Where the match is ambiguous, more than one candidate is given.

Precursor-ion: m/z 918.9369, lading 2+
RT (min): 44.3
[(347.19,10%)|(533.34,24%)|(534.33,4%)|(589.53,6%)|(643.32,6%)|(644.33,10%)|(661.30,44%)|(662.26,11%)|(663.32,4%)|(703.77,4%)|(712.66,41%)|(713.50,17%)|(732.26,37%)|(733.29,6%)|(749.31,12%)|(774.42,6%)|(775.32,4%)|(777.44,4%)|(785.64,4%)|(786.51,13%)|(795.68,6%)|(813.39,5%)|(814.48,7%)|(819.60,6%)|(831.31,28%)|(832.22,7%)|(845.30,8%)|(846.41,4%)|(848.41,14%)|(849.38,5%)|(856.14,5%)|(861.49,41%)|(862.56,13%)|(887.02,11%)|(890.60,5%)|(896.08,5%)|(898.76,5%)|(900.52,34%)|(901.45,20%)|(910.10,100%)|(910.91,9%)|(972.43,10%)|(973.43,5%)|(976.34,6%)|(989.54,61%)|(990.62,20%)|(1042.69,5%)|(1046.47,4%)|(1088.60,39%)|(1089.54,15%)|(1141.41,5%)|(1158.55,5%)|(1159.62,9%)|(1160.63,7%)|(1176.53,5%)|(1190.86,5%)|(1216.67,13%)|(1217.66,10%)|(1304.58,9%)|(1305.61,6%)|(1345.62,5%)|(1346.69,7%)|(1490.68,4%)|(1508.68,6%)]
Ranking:
#1 QAEM[Dioxidation]EGAVQSIQGELSK, 90%
Monoisotopic mass: 1835.8571 Da
Error: +1.2 ppm
Bonds covered: 12 of 16
Protein's organism: Homo sapiens
Neutral mass: 1835.859 Da
Ions assigned: {"347.19": "y3", "533.34": "y5", "661.30": "y6", "774.42": "y7", "861.49": "y8", "989.54": "y9", "1088.60": "y10", "1159.62": "y11", "1216.67": "y12", "1345.62": "y13", "1508.68": "y14", "819.60": "y15²⁺", "749.31": "b7", "848.41": "b8", "976.34": "b9", "1176.53": "b11", "1304.58": "b12", "1490.68": "b14", "643.32": "y6-H2O", "644.33": "y6-NH3", "972.43": "y9-NH3", "732.26": "b7-NH3", "831.31": "b8-NH3", "1046.47": "b10-NH3", "1158.55": "b11-H2O", "910.10": "parent-H2O²⁺", "534.33": "y5 isotope", "662.26": "y6 isotope", "733.29": "b7-NH3 isotope", "832.22": "b8-NH3 isotope", "849.38": "b8 isotope", "862.56": "y8 isotope", "973.43": "y9-NH3 isotope", "990.62": "y9 isotope", "1089.54": "y10 isotope", "1160.63": "y11 isotope", "1217.66": "y12 isotope", "1305.61": "b12 isotope"}

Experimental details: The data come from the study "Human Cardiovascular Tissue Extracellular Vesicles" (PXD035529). Proteolysis: trypsin. Acquired on Orbitrap Fusion Lumos with CID. Fragment masses are of low resolution, good to about 0.5 m/z.